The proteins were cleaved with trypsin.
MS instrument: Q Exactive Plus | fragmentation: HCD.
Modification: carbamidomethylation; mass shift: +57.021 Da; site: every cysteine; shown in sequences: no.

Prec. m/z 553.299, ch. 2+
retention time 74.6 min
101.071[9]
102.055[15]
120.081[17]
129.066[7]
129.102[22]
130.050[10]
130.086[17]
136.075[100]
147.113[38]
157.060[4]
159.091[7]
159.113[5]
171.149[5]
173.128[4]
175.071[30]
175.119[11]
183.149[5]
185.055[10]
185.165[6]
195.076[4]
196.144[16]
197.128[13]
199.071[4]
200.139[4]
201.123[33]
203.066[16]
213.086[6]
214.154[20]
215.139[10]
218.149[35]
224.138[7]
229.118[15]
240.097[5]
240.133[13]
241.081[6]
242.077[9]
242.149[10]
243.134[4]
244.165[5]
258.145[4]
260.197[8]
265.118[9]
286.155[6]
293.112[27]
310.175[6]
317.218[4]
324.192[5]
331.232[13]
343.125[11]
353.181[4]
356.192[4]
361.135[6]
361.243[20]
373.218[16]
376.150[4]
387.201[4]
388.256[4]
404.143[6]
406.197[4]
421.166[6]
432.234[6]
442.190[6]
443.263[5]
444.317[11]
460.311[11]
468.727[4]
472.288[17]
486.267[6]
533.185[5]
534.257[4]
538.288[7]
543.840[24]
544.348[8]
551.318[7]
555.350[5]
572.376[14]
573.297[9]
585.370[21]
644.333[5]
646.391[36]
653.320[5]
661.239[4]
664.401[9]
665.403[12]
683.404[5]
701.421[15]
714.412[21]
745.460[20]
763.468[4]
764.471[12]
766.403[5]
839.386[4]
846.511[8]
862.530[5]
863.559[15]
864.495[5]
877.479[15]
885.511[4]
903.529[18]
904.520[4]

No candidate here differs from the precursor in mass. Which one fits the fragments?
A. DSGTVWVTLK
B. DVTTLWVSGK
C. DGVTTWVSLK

A, i.e. DSGTVWVTLK. b and y ions that find a matching peak: 10 for A, 1 for B and 2 for C.

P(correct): 0.99
Peaks accounted for:
ion	m/z
y(1)-18	129.102
y(1)-17	130.086
y(1)	147.113
imm. W	159.091
a(2)	175.071
b(2)-18	185.055
b(2)	203.066
GTV-18 internal	240.133
b(3)-18	242.077
GTV internal	258.145
y(2)	260.197
b(4)-18	343.125
b(4)	361.135
y(3)	361.243
TVW internal	387.201
b(5)-18	442.190
y(8)-18^2	443.263
y(4)	460.311
TVWV internal	486.267
y(5)	646.391
y(6)	745.460
y(7)	846.511
y(8)-18	885.511
y(8)	903.529
Another precursor seems to contribute: QIVVIYAAVK, charge 2, m/z 552.34; its peaks: b(2) 242.149, y(3) 317.218, y(4) 388.256, y(5) 551.318, y(6) 664.401, y(7) 763.468